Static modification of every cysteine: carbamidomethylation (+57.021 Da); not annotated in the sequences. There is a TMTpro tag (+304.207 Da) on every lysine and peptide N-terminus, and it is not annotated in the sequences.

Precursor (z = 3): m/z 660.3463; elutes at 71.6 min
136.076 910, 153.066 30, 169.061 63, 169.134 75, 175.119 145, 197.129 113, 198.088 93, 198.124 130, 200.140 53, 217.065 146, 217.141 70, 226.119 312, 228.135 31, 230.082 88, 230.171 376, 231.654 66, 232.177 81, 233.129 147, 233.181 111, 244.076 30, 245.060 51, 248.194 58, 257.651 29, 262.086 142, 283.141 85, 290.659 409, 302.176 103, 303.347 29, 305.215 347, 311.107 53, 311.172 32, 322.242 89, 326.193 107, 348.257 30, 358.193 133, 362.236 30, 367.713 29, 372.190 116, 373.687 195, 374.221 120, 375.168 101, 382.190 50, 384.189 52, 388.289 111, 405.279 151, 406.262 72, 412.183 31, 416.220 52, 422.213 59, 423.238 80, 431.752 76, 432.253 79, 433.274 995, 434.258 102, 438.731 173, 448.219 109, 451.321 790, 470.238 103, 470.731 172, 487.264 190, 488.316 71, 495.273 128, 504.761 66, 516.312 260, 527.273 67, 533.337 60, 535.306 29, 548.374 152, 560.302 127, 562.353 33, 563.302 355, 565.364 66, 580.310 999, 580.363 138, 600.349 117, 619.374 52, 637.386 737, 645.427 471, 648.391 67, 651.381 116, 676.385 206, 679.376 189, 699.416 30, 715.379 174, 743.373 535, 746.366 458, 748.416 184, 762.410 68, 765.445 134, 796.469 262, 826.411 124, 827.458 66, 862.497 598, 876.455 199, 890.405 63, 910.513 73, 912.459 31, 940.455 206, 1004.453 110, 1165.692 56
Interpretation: QM[Oxidation]YM[Oxidation]NLPQGEK (very high)
Mods: oxidation on M2 and oxidation on M4
Chemical formula: C73[13C]14H141N17[15N]4O26S2
Matched intensity: 54%
Cleavages seen: 10 of 10
Residues whose order the peaks leave open: none
Annotation:
m/z 136.08: immonium Y
m/z 198.12: PQ-28 internal
m/z 200.14: NL-28 internal
m/z 226.12: PQ internal
m/z 228.14: NL internal
m/z 262.09: M[Oxidation]N internal
m/z 283.14: PQG internal
m/z 305.22: tag ion
m/z 311.11: M[Oxidation]Y internal
m/z 374.22: y(4)-18^2
m/z 375.17: M[Oxidation]NL internal
m/z 405.28: a(1)
m/z 412.18: PQGE internal
m/z 423.24: y(5)-17^2
m/z 431.75: y(5)^2
m/z 432.25: y(5)^2 M+1
m/z 433.27: b(1)
m/z 451.32: y(1)
m/z 516.31: b(2)-64
m/z 562.35: y(2)-18
m/z 580.31: b(2)
m/z 580.36: y(2)
m/z 619.37: y(3)-18
m/z 637.39: y(3)
m/z 679.38: b(3)-64
m/z 715.38: a(3)
m/z 743.37: b(3)
m/z 748.42: y(4)-17
m/z 765.45: y(4)
m/z 826.41: b(4)-64
m/z 862.50: y(5)
m/z 890.41: b(4)
m/z 940.46: b(5)-64
m/z 1004.45: b(5)

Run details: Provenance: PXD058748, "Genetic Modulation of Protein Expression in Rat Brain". This sample is of Rattus norvegicus origin. Conditions of this sample: material: whole brain. The sample was digested using trypsin. The peptide ions were fragmented by HCD; the mass spectrometer was Orbitrap Fusion.